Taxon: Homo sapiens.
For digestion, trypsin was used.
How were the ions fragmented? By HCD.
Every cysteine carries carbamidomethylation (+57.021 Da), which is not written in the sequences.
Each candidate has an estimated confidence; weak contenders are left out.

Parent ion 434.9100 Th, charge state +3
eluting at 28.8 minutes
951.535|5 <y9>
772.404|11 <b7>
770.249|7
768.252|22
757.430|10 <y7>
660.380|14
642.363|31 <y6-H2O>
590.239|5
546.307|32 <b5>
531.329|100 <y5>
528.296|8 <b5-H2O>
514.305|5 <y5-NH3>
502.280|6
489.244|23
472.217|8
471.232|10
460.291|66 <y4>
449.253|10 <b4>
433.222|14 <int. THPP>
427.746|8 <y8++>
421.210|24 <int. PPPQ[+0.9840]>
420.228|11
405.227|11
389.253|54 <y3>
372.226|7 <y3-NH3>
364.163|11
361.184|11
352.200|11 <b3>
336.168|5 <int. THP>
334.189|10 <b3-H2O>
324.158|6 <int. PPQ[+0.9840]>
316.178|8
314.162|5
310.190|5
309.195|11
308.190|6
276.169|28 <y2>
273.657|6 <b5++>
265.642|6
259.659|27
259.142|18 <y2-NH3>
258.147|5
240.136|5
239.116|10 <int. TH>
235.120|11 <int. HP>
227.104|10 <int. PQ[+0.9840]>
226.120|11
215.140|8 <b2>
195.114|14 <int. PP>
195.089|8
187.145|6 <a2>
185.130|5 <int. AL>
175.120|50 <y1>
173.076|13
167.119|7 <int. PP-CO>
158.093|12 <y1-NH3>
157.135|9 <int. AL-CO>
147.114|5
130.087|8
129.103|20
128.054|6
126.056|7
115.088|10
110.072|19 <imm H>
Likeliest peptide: ITHPPPQ[+0.9840]AALTR
Est. probability: 0.90
Mods: deamidation on Q7; Chemical formula: C58H95N17O17; Monoisotopic mass: 1301.7092 Da; Precursor mass error: -0.8 ppm; Intensity explained: 67%; Cleavages seen: 9 of 11; Source protein: Inhibin beta E chain (INHBE, P58166); Species: Homo sapiens; Observed mass: 1301.708 Da; Order not fixed by the main ion series: I1-T2, P6-Q7